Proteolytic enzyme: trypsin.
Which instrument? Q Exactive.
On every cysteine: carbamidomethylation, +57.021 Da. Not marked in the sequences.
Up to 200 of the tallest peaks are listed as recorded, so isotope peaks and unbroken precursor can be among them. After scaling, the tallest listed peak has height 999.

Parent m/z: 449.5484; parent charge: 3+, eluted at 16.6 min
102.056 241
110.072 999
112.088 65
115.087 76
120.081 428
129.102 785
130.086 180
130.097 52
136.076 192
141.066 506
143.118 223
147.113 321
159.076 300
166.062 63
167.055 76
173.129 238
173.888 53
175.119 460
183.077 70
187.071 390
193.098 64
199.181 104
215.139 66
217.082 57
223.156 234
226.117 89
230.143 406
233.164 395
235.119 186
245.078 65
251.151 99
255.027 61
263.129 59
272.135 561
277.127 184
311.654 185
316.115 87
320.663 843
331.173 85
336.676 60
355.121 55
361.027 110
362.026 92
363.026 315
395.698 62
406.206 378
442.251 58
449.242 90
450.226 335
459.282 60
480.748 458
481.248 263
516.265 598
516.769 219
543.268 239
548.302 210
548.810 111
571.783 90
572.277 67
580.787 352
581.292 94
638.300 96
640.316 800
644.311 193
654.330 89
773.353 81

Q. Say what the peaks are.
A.
ion	m/z
y1+ +R	175.119
y3+ +RQ	459.282
y3++	230.143
y5++ +SD	331.173
y6++ +E	395.698
y8++ +GL	480.748
y9++ +A	516.265
y10++ +E	580.787
y11++ +D	638.300
b2+ +AD	187.071
b3+ +E	316.115
y3-NH3+	442.251
y5-NH3+	644.311
y6-NH3+	773.353
y10-H2O++	571.783
y10-NH3++	572.277
a2+	159.076
Imm-E	102.056
Imm-R-NH3	112.088
y8++ M+1	481.248
y9++ M+1	516.769
y10++ M+1	581.292

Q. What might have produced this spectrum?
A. ADEAGLESDRQR
Match probability: 0.99
Also possible: none found

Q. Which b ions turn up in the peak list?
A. b2 and b3.

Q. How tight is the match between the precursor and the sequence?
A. Calculated m/z 449.5480 implies an error of +0.9 ppm.

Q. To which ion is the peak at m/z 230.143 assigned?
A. The peak at m/z 230.143 belongs to y3++, i.e. the last 3 residues (RQR), charge 2+.

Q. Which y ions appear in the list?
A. y1, y3, y5, y6, y8, y9, y10 and y11.